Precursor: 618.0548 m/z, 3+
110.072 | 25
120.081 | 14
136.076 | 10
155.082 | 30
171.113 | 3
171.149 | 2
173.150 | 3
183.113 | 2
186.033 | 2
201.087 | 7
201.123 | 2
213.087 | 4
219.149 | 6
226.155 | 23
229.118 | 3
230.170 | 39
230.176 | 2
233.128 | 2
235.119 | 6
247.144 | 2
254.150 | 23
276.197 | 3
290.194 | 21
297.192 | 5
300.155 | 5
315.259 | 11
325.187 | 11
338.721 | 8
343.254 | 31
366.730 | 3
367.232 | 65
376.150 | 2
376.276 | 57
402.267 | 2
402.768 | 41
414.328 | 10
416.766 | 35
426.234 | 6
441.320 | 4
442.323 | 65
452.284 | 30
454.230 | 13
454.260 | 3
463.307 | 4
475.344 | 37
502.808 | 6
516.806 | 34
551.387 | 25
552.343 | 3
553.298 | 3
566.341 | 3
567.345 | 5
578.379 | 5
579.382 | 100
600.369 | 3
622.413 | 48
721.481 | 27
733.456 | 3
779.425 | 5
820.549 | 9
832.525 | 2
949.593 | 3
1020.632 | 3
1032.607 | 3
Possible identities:
- (tmt)-LVHPGVAEVVFVK(tmt), 99%
Modifications: a TMT 6/10/11-plex tag on the N-terminus and a TMT 6/10/11-plex tag on K13
Formula: C83[13C]8H148N18[15N]2O20
Source protein: Polymerase delta-interacting protein 3 (POLDIP3, Q9BY77)
Organism: Homo sapiens
Precursor neutral mass: 1851.143 Da
Matched peaks:
- 376.276: y(1)
- 475.344: y(2)
- 622.413: y(3)
- 721.481: y(4)
- 820.549: y(5)
- 949.593: y(6)
- 1020.632: y(7)
- 343.254: b(1)
- 442.323: b(2)
- 579.382: b(3)
- 290.194: b(3)^2+
- 338.721: b(4)^2+
- 733.456: b(5)
- 367.232: b(5)^2+
- 832.525: b(6)
- 416.766: b(6)^2+
- 452.284: b(7)^2+
- 1032.607: b(8)
- 516.806: b(8)^2+
- 566.341: b(9)^2+
- 402.267: y(5)-NH3^2+
- 315.259: a(1)
- 414.328: a(2)
- 551.387: a(3)
- 155.082: internal-PG
- 171.113: internal-VA
- 201.087: internal-AE
- 201.123: internal-EV-CO
- 219.149: internal-VF-CO
- 229.118: internal-EV
- 235.119: internal-HP
- 247.144: internal-VF
- 254.150: internal-PGV
- 300.155: internal-VAE
- 325.187: internal-PGVA
- 454.230: internal-PGVAE
- 553.298: internal-PGVAEV
- 110.072: Imm-H
- 120.081: Imm-F
- 230.170: whole tag

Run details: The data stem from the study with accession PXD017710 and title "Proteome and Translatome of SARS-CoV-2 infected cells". The sample was obtained from Homo sapiens. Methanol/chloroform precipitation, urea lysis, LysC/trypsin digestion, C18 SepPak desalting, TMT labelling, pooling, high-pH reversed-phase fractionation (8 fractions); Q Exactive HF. Protease: trypsin. Setup: Q Exactive HF, HCD.